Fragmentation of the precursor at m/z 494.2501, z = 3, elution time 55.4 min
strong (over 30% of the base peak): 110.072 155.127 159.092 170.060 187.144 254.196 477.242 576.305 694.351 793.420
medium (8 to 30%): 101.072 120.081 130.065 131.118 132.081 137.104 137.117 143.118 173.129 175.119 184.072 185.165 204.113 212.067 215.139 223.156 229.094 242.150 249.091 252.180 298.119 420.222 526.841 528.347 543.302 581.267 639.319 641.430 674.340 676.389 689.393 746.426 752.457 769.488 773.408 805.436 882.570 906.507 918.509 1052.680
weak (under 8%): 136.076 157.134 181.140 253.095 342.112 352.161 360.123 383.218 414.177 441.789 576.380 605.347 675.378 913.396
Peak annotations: y1 = 155.127, y2 = 254.196, y5 = 605.347, y6 = 676.389, y7 = 805.436, y8 = 918.509, y1-H2O = 137.117, y11-NH3 2+ = 639.319, b2-NH3 = 298.119, int HVD = 352.161, Imm-Q = 101.072, Imm-H = 110.072, Imm-W = 159.092
Possible peptides: {"WQTM(+15.99)IEAHVDVK(+8.01)": "very high"}
PTMs: oxidation on M4 and a heavy SILAC label on K12 | Chemical formula: C59[13C]6H101N15[15N]2O20S | Calculated mass: 1479.7271 Da | Matched intensity: 24% | Bonds covered: 6 of 11 | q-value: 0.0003 | Protein's organism: Homo sapiens | Neutral mass: 1479.728 Da | Order not fixed by the main ion series: W1-M4, H8-D10

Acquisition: Species: Homo sapiens. Sample details: strain: SNU-1; material: cells; health: stomach cancer; fraction: fraction 7. Proteins were proteolysed with trypsin. Fragment spectra were generated by HCD and measured on Q Exactive.